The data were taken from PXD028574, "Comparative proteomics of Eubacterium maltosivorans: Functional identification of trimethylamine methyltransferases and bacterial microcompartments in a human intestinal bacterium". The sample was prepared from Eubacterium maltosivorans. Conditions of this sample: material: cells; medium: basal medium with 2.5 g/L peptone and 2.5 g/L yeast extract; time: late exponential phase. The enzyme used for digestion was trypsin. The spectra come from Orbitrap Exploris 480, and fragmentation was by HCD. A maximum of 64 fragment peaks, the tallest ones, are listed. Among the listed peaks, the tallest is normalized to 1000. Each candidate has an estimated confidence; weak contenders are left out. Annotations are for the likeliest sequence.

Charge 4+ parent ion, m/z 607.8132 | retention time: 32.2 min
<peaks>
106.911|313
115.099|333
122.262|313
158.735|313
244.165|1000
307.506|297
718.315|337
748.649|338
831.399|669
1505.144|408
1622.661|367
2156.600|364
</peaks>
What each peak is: 244.165 (y(2)), 718.315 (b(6)), 831.399 (b(7))
Peptide call: ERYPGDLVLVDLDAEERVDPK [0.60]
Precursor neutral mass: 2427.224 Da